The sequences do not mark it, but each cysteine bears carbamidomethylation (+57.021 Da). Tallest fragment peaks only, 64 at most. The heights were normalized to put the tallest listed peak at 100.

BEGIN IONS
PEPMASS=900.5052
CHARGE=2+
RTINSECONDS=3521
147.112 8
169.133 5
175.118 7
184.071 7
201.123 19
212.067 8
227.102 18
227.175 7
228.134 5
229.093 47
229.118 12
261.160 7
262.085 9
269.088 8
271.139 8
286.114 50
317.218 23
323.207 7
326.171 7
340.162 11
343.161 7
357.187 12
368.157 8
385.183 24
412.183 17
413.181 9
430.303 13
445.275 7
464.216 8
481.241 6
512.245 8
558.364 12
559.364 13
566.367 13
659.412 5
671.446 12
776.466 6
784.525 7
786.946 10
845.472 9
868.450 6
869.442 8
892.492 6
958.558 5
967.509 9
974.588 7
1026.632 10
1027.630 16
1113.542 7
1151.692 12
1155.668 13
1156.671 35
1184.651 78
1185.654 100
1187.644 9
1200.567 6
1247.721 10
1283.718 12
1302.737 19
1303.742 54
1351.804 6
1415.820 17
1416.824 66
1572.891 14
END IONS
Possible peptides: {"NNGVLFENQLLQIGLK": "99%"}
Modified residues: none
Monoisotopic mass: 1798.9941 Da
Precursor error: +1.0 ppm
Backbone bonds with an ion: 12 of 15
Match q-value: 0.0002
Source protein: AP-2 complex subunit alpha-2 (AP2A2, O94973)
Organism: Homo sapiens
Precursor neutral mass: 1798.996 Da
Peak labels: b3 at 286.114 | b2 at 229.093 | b4 at 385.183 | y3 at 317.218 | y11 at 1302.737 | y12 at 1415.820 | y4 at 430.303 | y10 at 1155.668 | a4 at 357.187 | y5 at 558.364 | y6 at 671.446 | y9 at 1026.632 | b4-NH3 at 368.157 | b3-NH3 at 269.088 | y1 at 147.112 | internal NGV at 271.139 | b2-NH3 at 212.067 | y7 at 784.525 | b5-NH3 at 481.241

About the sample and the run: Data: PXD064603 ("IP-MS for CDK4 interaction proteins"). Species sampled: Homo sapiens. Recorded for this sample: strain: HEK-293T; material: cells; genotype: Flag-CDK4 overexpression; treatment: anti-Flag immunoprecipitation; time: 48 h after transfection; extract: Flag M2-agarose pull-down, SDS-PAGE. For digestion, trypsin was used. Acquisition details: instrument Orbitrap Fusion Lumos, fragmentation HCD.